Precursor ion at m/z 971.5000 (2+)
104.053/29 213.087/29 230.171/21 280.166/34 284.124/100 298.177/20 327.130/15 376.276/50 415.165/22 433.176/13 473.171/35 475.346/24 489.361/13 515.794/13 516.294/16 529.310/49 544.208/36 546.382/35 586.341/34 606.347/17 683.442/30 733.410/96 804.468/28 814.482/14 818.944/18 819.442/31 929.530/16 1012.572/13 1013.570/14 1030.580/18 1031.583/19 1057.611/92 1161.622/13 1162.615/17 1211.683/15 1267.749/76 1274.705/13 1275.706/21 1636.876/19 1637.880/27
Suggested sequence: [+42.0106]-SMPDAMPLPGVGEELK[+229.1629] [0.90]
PTMs: acetylation on the N-terminus and a TMT 6/10/11-plex tag on K16; Elemental formula: C82[13C]4H141N18[15N]O27S2; Calculated mass: 1940.9790 Da; Precursor mass error: +3.3 ppm; Explained intensity: 46%; Bond coverage: 7 of 15; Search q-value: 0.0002; Source protein: Adenosylhomocysteinase-like 1 (Ahcyl1, A0A8L2UQN5); Location: 2-17; Taxon: Rattus norvegicus; Order not shown by the fragments: S1-D4, P7-L8, P9-V11, G12-E14
Peak assignments:
104.053/29 [imm M] 213.087/29 [?] 230.171/21 [whole tag] 280.166/34 [?] 284.124/100 [internal-PDA] 298.177/20 [?] 327.130/15 [?] 376.276/50 [y1] 415.165/22 [internal-MPDA] 433.176/13 [?] 473.171/35 [b4] 475.346/24 [?] 489.361/13 [y2] 515.794/13 [?] 516.294/16 [?] 529.310/49 [y8++] 544.208/36 [b5] 546.382/35 [?] 586.341/34 [?] 606.347/17 [?] 683.442/30 [?] 733.410/96 [?] 804.468/28 [y5] 814.482/14 [?] 818.944/18 [?] 819.442/31 [?] 929.530/16 [?] 1012.572/13 [?] 1013.570/14 [?] 1030.580/18 [?] 1031.583/19 [?] 1057.611/92 [y8] 1161.622/13 [?] 1162.615/17 [?] 1211.683/15 [?] 1267.749/76 [y10] 1274.705/13 [?] 1275.706/21 [?] 1636.876/19 [?] 1637.880/27 [?]
Apparently also in the isolation window: [+229.1629]-VEGAFPVTMLPGDGVGPELMHAVK[+229.1629] (3+, m/z 970.53): y2 475.346, y3 546.382, b4 586.341, y4 683.442, b5 733.410, y5 814.482, b7 929.530, b8 1030.580, b9 1161.622, b10 1274.705

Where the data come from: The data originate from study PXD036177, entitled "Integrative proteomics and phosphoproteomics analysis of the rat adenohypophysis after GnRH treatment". The specimen is from Rattus norvegicus. Conditions of this sample: material: adenohypophysis; multiplexed conditions: negative control and GnRH (gonadorelin) treated. Protease used: trypsin. Fragmentation by HCD; spectra measured on Q Exactive HF.